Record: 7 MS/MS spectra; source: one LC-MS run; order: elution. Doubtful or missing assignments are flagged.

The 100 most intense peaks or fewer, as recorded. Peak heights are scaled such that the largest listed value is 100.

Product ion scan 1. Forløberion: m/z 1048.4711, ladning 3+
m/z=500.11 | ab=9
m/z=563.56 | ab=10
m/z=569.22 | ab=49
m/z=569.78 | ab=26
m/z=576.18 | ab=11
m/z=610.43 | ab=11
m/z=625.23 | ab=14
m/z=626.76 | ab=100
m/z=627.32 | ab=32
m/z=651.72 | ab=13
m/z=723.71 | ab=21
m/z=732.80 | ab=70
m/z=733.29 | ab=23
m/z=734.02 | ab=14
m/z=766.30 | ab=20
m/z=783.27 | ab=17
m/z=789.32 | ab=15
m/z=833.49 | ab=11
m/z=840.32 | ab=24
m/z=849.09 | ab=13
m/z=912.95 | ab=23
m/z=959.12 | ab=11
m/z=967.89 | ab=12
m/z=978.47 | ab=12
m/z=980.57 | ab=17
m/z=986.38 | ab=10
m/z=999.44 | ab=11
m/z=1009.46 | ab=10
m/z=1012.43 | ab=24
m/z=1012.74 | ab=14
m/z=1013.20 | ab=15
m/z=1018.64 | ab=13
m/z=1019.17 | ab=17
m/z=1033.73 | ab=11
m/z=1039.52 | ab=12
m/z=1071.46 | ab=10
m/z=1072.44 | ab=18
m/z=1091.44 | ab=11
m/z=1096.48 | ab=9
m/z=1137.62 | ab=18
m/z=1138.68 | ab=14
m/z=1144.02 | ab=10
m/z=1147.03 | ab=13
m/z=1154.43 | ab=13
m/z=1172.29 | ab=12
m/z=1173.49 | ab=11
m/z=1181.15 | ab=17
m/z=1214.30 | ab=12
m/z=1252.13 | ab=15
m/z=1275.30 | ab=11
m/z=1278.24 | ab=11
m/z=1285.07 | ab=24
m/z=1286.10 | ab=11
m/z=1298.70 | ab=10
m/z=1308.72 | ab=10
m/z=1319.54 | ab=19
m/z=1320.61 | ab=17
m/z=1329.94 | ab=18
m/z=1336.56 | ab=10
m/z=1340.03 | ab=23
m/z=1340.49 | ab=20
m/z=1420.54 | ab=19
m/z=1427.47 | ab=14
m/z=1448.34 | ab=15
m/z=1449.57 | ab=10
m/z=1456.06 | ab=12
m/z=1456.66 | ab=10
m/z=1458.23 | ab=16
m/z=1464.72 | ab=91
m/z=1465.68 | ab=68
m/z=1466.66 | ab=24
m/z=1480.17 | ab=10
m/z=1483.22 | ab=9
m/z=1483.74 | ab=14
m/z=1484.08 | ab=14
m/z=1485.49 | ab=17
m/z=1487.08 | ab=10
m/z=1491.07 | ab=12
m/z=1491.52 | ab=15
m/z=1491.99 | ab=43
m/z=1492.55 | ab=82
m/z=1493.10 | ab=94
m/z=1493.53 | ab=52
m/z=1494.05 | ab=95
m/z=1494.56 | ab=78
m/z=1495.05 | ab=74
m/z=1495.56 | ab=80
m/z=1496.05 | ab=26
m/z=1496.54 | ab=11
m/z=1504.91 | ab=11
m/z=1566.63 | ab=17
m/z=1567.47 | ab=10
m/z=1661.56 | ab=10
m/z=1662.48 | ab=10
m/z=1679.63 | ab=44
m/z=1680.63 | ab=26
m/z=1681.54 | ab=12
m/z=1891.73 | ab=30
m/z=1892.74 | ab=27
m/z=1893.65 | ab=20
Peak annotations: 569.22 = y7(2+); 576.18 = y5; 625.23 = b2; 626.76 = y8(2+); 732.80 = y10(2+); 783.27 = b4; 789.32 = y11(2+); 840.32 = b5 or b12(2+); 912.95 = y13(2+); 986.38 = y14(2+); 1071.46 = b7; 1072.44 = y16(2+); 1137.62 = y7; 1138.68 = y7 M+1; 1154.43 = b8-18; 1181.15 = y18(2+); 1319.54 = b9; 1320.61 = b9 M+1; 1340.03 = y21(2+); 1464.72 = y10; 1465.68 = y10 M+1; 1485.49 = b21(2+); 1566.63 = b11; 1567.47 = b11 M+1; 1679.63 = b12; 1680.63 = b12 M+1; 1891.73 = b14; 1892.74 = b14 M+1
Peptide: [+304.2071]-C[+57.0215]C[+57.0215]SAGC[+57.0215]ATFC[+57.0215]SLPN[+0.9840]DK[+304.2071]EGSC[+57.0215]PR (probable)
Chemical formula: C114[13C]14H205N33[15N]4O44S5
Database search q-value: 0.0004
Protein match: WAP four-disulfide core domain protein 2 (WFDC2, F7HII1)
Location: 60-81
Organism: Macaca mulatta
Order not shown by the fragments: S3-A4, G5-C6, C10-S11, P13-N14, K16-E17, G18-P21

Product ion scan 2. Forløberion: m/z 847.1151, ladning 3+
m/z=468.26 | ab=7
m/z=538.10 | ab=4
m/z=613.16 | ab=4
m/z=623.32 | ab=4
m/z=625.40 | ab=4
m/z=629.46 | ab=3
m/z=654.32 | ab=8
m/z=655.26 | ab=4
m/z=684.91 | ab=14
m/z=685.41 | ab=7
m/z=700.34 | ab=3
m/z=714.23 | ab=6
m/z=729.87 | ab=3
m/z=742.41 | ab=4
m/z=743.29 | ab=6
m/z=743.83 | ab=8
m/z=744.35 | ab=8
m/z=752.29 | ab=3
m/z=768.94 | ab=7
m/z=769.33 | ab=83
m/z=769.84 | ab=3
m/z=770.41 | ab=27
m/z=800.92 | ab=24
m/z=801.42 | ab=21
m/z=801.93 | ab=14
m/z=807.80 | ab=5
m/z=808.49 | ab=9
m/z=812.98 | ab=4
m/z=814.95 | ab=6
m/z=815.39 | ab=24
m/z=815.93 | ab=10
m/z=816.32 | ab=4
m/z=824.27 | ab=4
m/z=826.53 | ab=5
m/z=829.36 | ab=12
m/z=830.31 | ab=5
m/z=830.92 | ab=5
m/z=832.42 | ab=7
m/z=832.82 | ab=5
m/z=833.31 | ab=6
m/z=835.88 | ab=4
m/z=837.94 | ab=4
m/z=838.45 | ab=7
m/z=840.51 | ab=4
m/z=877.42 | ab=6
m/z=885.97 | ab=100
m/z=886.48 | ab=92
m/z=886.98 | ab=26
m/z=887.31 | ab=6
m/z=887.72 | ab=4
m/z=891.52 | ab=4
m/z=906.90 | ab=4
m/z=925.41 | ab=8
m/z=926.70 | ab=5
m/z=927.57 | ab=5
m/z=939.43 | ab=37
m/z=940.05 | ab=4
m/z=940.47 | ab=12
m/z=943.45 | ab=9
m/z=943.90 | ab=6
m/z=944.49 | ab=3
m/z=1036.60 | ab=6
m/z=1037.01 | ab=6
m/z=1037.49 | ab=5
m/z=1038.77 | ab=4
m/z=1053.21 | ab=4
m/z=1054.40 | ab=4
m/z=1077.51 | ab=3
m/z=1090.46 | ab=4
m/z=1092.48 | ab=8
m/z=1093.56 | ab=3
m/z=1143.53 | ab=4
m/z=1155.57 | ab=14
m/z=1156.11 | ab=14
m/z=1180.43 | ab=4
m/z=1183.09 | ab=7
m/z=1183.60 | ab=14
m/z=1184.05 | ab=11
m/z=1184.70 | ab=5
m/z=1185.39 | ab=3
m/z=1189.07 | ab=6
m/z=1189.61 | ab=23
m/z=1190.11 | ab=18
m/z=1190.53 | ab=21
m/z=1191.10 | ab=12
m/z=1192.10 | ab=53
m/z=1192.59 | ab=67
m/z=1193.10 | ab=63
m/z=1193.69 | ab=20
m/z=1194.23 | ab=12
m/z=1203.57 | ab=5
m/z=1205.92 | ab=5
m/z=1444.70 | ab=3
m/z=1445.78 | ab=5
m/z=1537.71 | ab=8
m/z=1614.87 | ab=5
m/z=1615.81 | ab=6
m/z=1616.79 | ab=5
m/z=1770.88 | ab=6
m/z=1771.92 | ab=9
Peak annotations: 468.26 = b1; 625.40 = y5; 654.32 = b3; 655.26 = b3 M+1; 769.33 = b4; 800.92 = b9(2+); 826.53 = b5; 840.51 = y7; 885.97 = y13(2+); 925.41 = b6; 939.43 = y8; 943.45 = y14(2+); 1054.40 = y9; 1183.60 = b16(2+); 1614.87 = y11; 1615.81 = y11 M+1; 1770.88 = y13
Peptide: [+304.2071]-YGEN[+0.9840]GVQK[+304.2071]DVSQSSIYR (confident)
Chemical formula: C98[13C]14H177N25[15N]4O37
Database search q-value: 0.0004
Order not shown by the fragments: G2-E3, Q7-K8, S11-Q12, S13-Y16

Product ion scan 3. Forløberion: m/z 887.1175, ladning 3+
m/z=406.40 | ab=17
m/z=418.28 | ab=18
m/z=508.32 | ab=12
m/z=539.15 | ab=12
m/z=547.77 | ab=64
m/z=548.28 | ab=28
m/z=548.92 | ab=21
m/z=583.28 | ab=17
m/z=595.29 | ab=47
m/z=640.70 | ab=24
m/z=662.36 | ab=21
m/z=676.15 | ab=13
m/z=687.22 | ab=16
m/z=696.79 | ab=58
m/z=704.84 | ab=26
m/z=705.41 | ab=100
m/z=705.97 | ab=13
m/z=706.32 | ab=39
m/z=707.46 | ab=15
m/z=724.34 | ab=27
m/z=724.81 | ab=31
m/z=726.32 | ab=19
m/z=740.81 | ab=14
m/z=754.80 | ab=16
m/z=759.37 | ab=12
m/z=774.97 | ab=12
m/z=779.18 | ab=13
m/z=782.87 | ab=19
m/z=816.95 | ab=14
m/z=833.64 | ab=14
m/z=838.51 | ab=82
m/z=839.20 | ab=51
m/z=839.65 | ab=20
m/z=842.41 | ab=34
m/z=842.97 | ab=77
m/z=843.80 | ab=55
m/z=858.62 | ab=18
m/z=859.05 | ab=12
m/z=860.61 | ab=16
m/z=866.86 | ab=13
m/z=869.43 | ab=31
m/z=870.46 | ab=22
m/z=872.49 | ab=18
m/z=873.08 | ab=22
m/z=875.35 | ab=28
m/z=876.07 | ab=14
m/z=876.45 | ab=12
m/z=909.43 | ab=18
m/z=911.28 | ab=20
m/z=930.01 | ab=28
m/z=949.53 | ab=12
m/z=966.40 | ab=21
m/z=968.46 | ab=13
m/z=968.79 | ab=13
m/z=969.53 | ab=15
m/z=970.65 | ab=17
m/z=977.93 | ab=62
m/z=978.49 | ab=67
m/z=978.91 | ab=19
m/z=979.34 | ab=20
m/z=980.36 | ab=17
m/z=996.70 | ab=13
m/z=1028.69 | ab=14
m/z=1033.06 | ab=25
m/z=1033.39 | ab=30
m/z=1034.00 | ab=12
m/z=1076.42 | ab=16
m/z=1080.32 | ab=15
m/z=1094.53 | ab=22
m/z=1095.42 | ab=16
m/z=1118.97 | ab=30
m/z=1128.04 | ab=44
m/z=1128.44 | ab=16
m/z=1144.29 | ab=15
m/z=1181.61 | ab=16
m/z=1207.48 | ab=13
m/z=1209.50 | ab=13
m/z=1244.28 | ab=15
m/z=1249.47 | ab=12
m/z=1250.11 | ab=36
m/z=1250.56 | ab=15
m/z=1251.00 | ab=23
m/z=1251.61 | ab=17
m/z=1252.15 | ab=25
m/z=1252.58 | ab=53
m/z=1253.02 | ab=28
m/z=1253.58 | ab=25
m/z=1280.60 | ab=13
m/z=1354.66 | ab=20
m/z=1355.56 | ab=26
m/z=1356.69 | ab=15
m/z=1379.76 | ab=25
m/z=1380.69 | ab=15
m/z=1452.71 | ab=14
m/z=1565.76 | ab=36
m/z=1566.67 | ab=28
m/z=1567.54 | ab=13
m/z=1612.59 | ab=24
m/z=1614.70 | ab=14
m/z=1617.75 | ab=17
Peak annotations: 406.40 = b1; 508.32 = y2; 547.77 = b7(2+); 595.29 = y3; 704.84 = b9(2+); 705.41 = b4; 724.34 = y4; 838.51 = y5; 842.41 = b5; 909.43 = y13(2+); 949.53 = y6-17; 966.40 = y6; 968.46 = b14(2+); 978.49 = y14(2+); 1033.39 = b15(2+); 1076.42 = b16(2+) or b7-18; 1094.53 = b7; 1095.42 = b7 M+1; 1128.04 = y17(2+); 1251.61 = y9; 1280.60 = b8; 1379.76 = y10; 1380.69 = y10 M+1; 1565.76 = y11; 1566.67 = y11 M+1
Peptide: [+304.2071]-TPSDHHN[+0.9840]WQATLQNESGK[+304.2071] (probable)
Chemical formula: C102[13C]14H177N29[15N]4O38
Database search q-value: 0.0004
Order not shown by the fragments: P2-D4, H6-N7, A10-L12, G17-K18

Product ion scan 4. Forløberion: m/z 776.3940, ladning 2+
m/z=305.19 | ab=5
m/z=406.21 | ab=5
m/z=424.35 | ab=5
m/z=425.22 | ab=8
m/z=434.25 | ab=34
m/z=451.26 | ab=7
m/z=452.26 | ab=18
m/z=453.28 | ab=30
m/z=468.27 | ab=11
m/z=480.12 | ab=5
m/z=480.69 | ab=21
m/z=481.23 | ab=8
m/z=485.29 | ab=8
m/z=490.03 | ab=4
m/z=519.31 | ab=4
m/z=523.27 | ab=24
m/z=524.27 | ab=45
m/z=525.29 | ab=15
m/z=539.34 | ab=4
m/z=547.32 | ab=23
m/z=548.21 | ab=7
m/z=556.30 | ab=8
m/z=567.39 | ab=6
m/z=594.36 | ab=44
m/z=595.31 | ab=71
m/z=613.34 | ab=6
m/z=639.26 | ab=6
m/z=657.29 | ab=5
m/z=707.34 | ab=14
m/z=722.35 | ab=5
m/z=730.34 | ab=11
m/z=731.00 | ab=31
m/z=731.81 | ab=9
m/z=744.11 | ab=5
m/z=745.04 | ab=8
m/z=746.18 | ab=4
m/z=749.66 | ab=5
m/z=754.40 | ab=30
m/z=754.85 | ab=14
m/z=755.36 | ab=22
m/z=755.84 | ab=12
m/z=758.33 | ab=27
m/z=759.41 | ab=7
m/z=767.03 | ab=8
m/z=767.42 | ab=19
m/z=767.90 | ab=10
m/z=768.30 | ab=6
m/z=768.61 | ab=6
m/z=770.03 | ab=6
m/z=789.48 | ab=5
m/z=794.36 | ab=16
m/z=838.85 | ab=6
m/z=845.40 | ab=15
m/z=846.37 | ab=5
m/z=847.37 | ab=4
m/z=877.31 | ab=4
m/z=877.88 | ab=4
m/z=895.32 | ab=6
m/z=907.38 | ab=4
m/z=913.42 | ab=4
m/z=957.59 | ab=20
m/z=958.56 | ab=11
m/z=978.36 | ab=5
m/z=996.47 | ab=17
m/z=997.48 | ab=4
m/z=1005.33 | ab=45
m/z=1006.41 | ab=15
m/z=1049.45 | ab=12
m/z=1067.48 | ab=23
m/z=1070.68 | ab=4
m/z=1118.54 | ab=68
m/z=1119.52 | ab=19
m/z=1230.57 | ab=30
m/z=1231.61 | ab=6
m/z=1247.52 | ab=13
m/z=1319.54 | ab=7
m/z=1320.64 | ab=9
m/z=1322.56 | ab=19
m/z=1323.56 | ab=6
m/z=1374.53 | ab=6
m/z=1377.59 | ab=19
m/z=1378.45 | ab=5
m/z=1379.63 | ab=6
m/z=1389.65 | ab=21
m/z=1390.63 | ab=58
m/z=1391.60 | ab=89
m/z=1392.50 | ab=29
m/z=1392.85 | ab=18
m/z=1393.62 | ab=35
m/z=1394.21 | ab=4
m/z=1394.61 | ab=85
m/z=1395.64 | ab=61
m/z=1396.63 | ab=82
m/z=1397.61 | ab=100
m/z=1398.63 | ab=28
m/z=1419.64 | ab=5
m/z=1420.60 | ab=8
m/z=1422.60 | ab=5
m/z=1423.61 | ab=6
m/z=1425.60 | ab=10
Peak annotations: 305.19 = y2-17; 406.21 = a1; 434.25 = b1; 468.27 = y3-17; 485.29 = y3; 519.31 = a2; 547.32 = b2; 548.21 = b2 M+1; 556.30 = y4; 639.26 = y5-18; 657.29 = y5; 707.34 = b3; 758.33 = y6; 759.41 = y6 M+1; 767.42 = prec-18(2+); 794.36 = b4; 845.40 = y7; 846.37 = y7 M+1; 877.31 = b5-18; 895.32 = b5; 978.36 = b6-18; 996.47 = b6; 997.48 = b6 M+1; 1005.33 = y8; 1006.41 = y8 M+1; 1049.45 = b7-18; 1067.48 = b7; 1118.54 = y9; 1119.52 = y9 M+1; 1230.57 = b8; 1231.61 = b8 M+1; 1377.59 = b9; 1378.45 = b9 M+1
Peptide: [+304.2071]-ELC[+57.0215]STTAYFR (confident)
Chemical formula: C62[13C]7H107N15[15N]2O21S
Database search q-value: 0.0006
Protein match: Prostate and testis expressed 4 (PATE4, G7NCX6)
Location: 49-58
Organism: Macaca mulatta
Order not shown by the fragments: none

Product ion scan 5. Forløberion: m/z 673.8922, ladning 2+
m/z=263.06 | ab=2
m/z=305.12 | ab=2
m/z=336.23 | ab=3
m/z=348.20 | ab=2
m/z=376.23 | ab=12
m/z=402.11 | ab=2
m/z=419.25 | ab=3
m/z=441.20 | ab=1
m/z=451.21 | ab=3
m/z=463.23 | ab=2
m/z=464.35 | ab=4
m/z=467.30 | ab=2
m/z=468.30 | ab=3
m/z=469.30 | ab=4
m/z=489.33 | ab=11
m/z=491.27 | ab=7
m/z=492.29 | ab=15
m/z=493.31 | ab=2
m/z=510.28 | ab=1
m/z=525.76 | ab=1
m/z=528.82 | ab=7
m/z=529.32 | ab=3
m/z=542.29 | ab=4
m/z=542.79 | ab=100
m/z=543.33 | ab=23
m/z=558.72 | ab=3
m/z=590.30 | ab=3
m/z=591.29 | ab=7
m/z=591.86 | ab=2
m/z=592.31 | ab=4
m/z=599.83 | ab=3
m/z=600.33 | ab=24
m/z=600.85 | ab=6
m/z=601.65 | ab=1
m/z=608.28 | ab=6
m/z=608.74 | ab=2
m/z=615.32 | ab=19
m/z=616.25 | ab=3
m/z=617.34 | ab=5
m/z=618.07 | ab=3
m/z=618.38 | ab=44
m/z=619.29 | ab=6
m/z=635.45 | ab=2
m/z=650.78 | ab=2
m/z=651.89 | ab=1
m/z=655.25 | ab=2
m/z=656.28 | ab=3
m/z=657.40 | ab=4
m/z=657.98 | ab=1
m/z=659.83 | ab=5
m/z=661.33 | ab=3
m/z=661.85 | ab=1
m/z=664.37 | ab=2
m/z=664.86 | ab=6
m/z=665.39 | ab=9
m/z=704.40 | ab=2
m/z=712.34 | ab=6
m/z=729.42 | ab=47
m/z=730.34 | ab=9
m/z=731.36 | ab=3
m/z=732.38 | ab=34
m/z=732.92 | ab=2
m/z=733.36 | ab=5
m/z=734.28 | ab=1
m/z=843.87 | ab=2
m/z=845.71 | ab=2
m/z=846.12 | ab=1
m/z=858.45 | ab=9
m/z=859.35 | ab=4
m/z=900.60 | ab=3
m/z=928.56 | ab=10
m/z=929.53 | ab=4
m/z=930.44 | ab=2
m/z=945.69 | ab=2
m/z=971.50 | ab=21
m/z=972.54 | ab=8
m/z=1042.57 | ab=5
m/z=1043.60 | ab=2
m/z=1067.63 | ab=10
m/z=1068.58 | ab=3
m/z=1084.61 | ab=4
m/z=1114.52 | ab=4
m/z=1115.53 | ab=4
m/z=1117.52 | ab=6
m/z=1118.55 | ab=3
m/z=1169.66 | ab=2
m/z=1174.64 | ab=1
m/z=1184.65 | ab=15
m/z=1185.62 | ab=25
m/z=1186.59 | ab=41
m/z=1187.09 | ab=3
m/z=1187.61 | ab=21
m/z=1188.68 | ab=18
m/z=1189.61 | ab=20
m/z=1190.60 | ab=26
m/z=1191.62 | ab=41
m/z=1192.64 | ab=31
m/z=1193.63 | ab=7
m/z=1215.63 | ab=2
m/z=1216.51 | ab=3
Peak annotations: 263.06 = y2; 376.23 = b1; 419.25 = y3; 489.33 = b2; 542.79 = b7(2+); 590.30 = a3; 600.33 = b3-18; 615.32 = y5; 616.25 = y5 M+1; 618.38 = b3; 619.29 = b3 M+1; 704.40 = a4; 712.34 = y6-17; 729.42 = y6; 730.34 = y6 M+1; 732.38 = b4; 858.45 = y7; 859.35 = y7 M+1; 928.56 = b6; 929.53 = b6 M+1; 971.50 = y8; 972.54 = y8 M+1; 1067.63 = b7-17; 1068.58 = b7-17 M+1; 1084.61 = b7
Peptide: [+304.2071]-ALENPVRPF (confident)
Chemical formula: C56[13C]7H100N14[15N]2O16
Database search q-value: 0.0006
Order not shown by the fragments: P5-V6, P8-F9

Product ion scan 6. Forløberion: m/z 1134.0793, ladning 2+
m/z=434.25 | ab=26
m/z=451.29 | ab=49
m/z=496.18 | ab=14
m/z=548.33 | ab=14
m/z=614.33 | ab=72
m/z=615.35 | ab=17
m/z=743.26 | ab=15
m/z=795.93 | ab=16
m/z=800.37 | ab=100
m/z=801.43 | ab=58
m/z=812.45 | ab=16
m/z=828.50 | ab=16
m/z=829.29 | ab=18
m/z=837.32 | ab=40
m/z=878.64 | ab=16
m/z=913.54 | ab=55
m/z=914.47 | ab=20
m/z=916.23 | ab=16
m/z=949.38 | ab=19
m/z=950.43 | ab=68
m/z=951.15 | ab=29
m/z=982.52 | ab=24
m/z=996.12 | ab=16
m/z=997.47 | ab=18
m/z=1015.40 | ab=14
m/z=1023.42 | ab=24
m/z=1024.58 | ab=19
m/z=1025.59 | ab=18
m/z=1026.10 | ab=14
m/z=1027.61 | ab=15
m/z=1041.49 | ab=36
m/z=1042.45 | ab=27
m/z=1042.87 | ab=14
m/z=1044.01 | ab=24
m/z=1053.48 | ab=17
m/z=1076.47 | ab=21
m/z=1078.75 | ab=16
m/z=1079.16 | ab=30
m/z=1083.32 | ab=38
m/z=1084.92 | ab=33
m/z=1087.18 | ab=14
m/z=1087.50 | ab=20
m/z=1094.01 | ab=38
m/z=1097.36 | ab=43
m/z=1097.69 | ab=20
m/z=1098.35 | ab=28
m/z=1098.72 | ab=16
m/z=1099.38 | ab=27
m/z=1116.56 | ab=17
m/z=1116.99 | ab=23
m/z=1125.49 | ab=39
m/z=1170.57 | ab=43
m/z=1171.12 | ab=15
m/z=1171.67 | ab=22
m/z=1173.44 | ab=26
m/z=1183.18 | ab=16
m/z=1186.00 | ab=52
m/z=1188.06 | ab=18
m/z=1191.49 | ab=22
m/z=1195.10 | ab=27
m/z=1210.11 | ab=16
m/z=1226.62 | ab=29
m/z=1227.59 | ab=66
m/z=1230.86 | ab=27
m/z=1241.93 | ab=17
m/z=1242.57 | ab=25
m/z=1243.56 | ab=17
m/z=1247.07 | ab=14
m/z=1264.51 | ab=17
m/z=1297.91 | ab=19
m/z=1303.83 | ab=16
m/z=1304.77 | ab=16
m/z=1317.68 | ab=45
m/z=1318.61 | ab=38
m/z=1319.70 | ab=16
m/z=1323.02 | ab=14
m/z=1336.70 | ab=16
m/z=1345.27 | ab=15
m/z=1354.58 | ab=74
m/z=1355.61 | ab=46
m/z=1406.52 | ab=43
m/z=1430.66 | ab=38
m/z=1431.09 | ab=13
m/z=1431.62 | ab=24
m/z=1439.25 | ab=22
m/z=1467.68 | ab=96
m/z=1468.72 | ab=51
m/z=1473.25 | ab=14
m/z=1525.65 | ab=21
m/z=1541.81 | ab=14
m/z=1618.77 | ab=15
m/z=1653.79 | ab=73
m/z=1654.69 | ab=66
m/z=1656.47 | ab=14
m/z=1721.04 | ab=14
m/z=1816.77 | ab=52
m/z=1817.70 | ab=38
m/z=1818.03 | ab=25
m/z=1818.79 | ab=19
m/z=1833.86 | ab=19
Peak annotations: 434.25 = b1; 451.29 = y1; 548.33 = b2; 614.33 = y2; 615.35 = y2 M+1; 743.26 = y3; 800.37 = y4; 801.43 = y4 M+1; 837.32 = b4; 913.54 = y5; 914.47 = y5 M+1; 950.43 = b5; 1041.49 = y6; 1042.45 = y6 M+1; 1097.36 = b6; 1125.49 = prec-18(2+); 1170.57 = y7; 1226.62 = b7; 1317.68 = y8; 1318.61 = y8 M+1; 1354.58 = b8; 1355.61 = b8 M+1; 1430.66 = y9; 1467.68 = b9; 1468.72 = b9 M+1; 1541.81 = y10-18; 1653.79 = b11; 1654.69 = b11 M+1; 1816.77 = b12; 1817.70 = b12 M+1; 1833.86 = y12
Peptide: [+304.2071]-Q[+0.9840]NC[+57.0215]ELFEQLGEYK[+304.2071] (probable)
Chemical formula: C88[13C]14H157N19[15N]4O32S
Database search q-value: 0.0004
Order not shown by the fragments: C3-E4

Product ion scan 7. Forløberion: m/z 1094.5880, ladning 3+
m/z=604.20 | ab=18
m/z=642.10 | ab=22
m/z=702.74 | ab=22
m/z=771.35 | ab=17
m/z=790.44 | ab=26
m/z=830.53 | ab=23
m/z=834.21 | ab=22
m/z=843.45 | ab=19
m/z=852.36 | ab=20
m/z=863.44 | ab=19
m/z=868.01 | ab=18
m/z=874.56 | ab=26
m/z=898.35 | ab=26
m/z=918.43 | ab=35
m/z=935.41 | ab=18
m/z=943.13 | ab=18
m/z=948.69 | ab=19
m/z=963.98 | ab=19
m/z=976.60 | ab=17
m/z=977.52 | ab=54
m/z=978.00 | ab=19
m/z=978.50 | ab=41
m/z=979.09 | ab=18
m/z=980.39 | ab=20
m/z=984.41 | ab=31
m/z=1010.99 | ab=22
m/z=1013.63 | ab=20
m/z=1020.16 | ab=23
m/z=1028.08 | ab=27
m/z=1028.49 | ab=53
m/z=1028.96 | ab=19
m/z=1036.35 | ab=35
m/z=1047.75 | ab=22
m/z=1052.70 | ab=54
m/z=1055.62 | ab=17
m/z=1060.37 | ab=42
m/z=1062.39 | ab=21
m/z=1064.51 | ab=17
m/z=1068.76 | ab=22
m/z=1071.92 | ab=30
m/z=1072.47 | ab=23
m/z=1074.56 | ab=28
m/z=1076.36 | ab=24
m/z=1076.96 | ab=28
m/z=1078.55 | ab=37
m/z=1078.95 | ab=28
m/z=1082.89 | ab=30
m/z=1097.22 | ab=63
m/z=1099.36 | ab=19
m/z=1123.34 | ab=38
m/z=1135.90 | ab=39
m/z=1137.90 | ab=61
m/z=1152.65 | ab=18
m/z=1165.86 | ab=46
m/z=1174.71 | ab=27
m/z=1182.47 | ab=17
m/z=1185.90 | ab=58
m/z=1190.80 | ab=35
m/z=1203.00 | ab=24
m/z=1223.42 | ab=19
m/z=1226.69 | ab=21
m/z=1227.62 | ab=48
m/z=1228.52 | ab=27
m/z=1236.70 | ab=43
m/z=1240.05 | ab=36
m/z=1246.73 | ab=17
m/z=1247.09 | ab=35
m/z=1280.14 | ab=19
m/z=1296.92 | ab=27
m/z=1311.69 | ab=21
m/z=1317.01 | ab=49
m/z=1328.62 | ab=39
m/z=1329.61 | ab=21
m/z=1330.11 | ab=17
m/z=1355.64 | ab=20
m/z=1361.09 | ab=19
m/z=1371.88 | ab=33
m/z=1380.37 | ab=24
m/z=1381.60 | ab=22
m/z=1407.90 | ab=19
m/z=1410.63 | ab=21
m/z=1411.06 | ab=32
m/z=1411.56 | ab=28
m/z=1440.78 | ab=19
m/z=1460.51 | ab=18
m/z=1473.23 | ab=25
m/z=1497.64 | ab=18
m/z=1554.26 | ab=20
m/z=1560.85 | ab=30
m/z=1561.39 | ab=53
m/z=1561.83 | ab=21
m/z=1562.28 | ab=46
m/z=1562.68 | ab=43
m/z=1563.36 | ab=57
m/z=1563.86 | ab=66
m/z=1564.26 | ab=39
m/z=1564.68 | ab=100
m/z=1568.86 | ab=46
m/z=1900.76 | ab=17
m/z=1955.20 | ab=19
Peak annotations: 790.44 = b6; 963.98 = b16(2+); 977.52 = y16(2+); 984.41 = b8; 1028.08 = b17(2+); 1028.49 = y8; 1036.35 = b26(3+); 1076.96 = b18(2+); 1226.69 = y10; 1330.11 = b22(2+); 1355.64 = y11; 1411.06 = y25(2+); 1460.51 = y26(2+); 1497.64 = b25(2+); 1554.26 = b26(2+)
Peptide: [+304.2071]-GVGGSQPPDIDRTELVEPTEYLVVHLR at M+1 (possible)

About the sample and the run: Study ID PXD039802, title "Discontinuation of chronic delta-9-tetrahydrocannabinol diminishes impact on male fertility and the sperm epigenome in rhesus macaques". This sample is of Macaca mulatta origin. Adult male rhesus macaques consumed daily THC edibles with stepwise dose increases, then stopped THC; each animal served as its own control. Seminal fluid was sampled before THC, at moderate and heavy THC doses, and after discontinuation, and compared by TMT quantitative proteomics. Experimental condition: run type: fraction series; material: seminal fluid; mixed conditions: pre-THC, moderate THC, heavy THC and post-discontinuation samples plus pooled reference. Protease used: trypsin. Note that the instrument was Orbitrap Fusion. Low-resolution MS/MS; allow 0.5 m/z on fragment masses.